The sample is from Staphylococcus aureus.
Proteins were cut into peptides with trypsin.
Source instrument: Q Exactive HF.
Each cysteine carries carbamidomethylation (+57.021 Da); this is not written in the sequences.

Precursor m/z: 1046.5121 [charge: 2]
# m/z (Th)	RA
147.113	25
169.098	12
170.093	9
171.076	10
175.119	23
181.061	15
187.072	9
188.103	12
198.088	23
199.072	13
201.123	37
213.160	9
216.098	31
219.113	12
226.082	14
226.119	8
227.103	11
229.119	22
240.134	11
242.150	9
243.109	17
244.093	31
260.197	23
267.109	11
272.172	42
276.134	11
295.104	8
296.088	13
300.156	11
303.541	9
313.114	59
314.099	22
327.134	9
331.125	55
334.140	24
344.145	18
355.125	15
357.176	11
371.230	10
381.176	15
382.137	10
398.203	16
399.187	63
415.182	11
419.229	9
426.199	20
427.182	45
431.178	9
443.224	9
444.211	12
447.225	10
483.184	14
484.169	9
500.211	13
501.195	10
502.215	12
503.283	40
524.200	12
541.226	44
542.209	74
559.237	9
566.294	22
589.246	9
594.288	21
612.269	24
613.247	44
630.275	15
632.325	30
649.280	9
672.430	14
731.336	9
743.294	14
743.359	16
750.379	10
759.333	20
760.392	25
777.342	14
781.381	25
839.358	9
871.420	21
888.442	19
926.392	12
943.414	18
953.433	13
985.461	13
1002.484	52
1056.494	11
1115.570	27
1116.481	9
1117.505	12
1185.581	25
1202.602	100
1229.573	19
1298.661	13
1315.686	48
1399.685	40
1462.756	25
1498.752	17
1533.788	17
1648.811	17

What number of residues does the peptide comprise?
Length: 18 residues.

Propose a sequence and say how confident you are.
QSDIDAFISLNQQENEIK
Confidence: secure, 99%

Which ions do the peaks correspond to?
y1 at 147.113, y2 at 260.197, y4 at 503.283, y5 at 632.325, y7 at 888.442, y8 at 1002.484, y9 at 1115.570, y10 at 1202.602, y11 at 1315.686, y12 at 1462.756, y13 at 1533.788, y14 at 1648.811, b2 at 216.098, b3 at 331.125, b4 at 444.211, b5 at 559.237, b6 at 630.275, b7 at 777.342, y3-H2O at 371.230, y6-NH3 at 743.359, y7-NH3 at 871.420, y8-NH3 at 985.461, y10-NH3 at 1185.581, y11-NH3 at 1298.661, b2-H2O at 198.088, b2-NH3 at 199.072, b3-H2O at 313.114, b3-NH3 at 314.099, b4-H2O at 426.199, b4-NH3 at 427.182, b5-H2O at 541.226, b5-NH3 at 542.209, b6-H2O at 612.269, b6-NH3 at 613.247, b7-H2O at 759.333, a2 at 188.103, internal DA at 187.072, internal IS at 201.123, internal AF at 219.113, internal EN-H2O at 226.082, internal DI at 229.119, internal NQ at 243.109, internal EN at 244.093, internal IDA at 300.156, internal DAF at 334.140, internal DID at 344.145, internal NEI at 357.176, internal DIDA at 415.182, internal AFIS at 419.229, internal SDID at 431.178, internal SLNQ at 443.224, internal IDAF at 447.225, internal NQQE at 500.211, internal QENE at 501.195

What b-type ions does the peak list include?
b2, b3, b4, b5, b6 and b7.

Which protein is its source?
DNA repair protein Rad50 (EQ90_10465, A0A2C9TJZ8), residues 310 to 327; it is shared, with other genes numbering 19.

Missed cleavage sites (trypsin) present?
The peptide contains none.